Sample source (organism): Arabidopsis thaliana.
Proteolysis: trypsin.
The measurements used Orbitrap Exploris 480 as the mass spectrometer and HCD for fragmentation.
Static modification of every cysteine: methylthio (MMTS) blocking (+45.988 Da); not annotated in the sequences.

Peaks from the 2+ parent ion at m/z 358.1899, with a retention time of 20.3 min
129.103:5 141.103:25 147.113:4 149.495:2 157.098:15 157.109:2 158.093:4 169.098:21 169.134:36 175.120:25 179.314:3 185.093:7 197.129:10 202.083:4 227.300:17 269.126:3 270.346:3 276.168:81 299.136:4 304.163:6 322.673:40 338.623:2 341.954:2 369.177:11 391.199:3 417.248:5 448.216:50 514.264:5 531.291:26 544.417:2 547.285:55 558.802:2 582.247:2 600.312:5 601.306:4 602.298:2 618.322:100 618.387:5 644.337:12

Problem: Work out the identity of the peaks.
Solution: 175.120 -> y1 +R | 276.168 -> y2 +T | 391.199 -> y3 +D | 448.216 -> y4 +G | 547.285 -> y5 +V | 644.337 -> y6 +P | 322.673 -> y6++ | 169.098 -> b2 +AP | 157.109 -> y1-H2O | 158.093 -> y1-NH3 | 141.103 -> a2 | 129.103 -> VG-CO internal | 157.098 -> VG internal | 169.134 -> PV-CO internal | 197.129 -> PV internal | 369.177 -> PVGD internal

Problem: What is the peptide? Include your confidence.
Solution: APVGDTR, 0.99

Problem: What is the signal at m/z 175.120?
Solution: That's y1 at m/z 175.120, in other words the last residue (R), charge 1+.

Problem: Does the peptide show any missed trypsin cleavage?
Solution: No site was missed.

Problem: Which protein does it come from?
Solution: Topless-related protein 2 (TPR2, Q9LRZ0), residues 962 to 968 (other genes whose proteins hold it: 1).